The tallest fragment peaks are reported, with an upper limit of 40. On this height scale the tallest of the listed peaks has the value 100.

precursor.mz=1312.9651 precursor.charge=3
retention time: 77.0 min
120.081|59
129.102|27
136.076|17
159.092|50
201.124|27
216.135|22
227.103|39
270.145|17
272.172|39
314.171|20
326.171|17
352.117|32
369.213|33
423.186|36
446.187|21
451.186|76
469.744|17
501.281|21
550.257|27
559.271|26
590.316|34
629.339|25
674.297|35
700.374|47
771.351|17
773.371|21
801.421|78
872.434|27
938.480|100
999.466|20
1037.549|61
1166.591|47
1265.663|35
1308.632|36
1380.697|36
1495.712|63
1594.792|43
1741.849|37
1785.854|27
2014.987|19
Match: VTC[Trioxidation]VVVDISKDDPEVQFSWFVDDVEVHTAQTQPR
Certainty: fairly high, 90%
Alternatives: none
Modifications: trioxidation on C3; Precursor error: +5.4 ppm; Share of listed intensity explained: 74%; Backbone bonds with an ion: 17 of 33; Order not fixed by the main ion series: V1-T2, V6-W19, T31-Q32, P33-R34
What each peak is:
- 938.480: y8
- 801.421: y7
- 451.186: b4
- 1495.712: y13
- 1037.549: y9
- 120.081: imm F
- 159.092: imm W
- 700.374: y6
- 1166.591: y10
- 1594.792: y14
- 272.172: y2
- 227.103: int. PE
- 1741.849: y15
- 1380.697: y12
- 1265.663: y11
- 352.117: b3
- 550.257: b5
- 201.124: b2
- 629.339: y5
- 216.135: int. SK
- 501.281: y4
- 446.187: int. SKDD
- 314.171: int. VVD
- 999.466: y17-NH3++
- 469.744: y8++
- 326.171: int. PEV

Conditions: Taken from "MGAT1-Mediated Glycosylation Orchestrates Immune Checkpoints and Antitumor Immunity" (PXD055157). The sample was prepared from Homo sapiens. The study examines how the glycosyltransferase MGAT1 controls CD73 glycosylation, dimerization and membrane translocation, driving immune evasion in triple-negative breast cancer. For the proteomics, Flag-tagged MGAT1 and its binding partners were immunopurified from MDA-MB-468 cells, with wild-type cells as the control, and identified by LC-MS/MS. The digesting enzyme was trypsin. Spectra were acquired by HCD fragmentation; the instrument was Q Exactive Plus.